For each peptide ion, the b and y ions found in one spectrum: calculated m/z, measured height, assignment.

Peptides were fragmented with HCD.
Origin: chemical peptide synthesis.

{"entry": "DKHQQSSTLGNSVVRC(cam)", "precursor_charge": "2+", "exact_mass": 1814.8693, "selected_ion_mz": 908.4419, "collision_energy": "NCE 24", "mz": [244.129,335.150,381.188,434.218,509.247,533.286,637.305,724.337,786.881,791.383,811.369,819.421,850.928,904.467,1005.515,1025.501,1082.522,1092.547,1179.579,1307.637,1382.666,1435.696,1481.734], "intensity": [2,7,10,5,9,3,8,6,100,13,4,23,50,7,4,7,2,6,15,15,3,14,4], "ion": ["b2","y2","b3","y3","b4","y4","b5","b6","y14^2","y7","b7","b15^2","y15^2","y8","y9","b9","b10","y10","y11","y12","b13","y13","b14"]}

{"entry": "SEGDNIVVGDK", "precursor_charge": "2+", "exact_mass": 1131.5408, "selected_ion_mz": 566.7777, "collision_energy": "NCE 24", "mz": [147.113,217.082,262.140,274.103,319.161,389.130,418.230,458.740,503.173,517.298,523.262,616.257,630.382,715.326,744.425,814.394,859.452,916.473], "intensity": [3,68,2,5,32,5,24,2,2,25,4,6,7,4,10,4,7,100], "ion": ["y1","b2","y2","b3","y3","b4","y4","y9^2","b5","y5","y10^2","b6","y6","b7","y7","b8","y8","y9"]}

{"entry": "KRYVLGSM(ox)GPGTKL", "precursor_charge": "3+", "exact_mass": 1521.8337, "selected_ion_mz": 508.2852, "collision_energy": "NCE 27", "mz": [132.102,258.163,260.197,286.674,330.713,360.191,402.740,403.707,418.266,432.218,476.258,504.768,515.319,547.335,572.340,581.805,632.329,660.419,696.377,717.441,719.376,804.473,863.429], "intensity": [36,18,27,9,36,18,18,18,9,9,36,27,55,18,100,18,82,27,36,18,18,18,27], "ion": ["y1","y5^2","y2","y6^2","b5^2","y7^2","b7^2","y8^2","y4","y9^2","b8^2","b9^2","y5","b4","y6","b11^2","b12^2","b5","b13^2","b6","y7","b7","y9"]}

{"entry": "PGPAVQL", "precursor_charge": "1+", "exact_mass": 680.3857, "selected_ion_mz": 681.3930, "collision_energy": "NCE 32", "mz": [155.081,252.134,260.160,323.171,359.229,422.240,527.319,550.298,584.340], "intensity": [12,14,10,100,4,70,23,19,6], "ion": ["b2","b3","y2","b4","y3","b5","y5","b6","y6"]}

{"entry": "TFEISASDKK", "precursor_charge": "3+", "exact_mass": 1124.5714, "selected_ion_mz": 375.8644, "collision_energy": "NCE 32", "mz": [147.113,249.123,275.208,318.172,374.714,378.166,390.235,477.267,548.304,635.336,748.420,877.463], "intensity": [20,70,62,7,3,18,13,45,32,100,22,7], "ion": ["y1","b2","y2","y6^2","y7^2","b3","y3","y4","y5","y6","y7","y8"]}

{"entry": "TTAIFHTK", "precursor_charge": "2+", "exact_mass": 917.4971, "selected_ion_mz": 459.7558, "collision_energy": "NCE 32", "mz": [147.113,203.103,248.160,274.140,323.190,358.708,385.219,532.288,645.372,716.409,817.457], "intensity": [8,36,17,5,5,5,35,51,38,100,16], "ion": ["y1","b2","y2","b3","y5^2","y6^2","y3","y4","y5","y6","y7"]}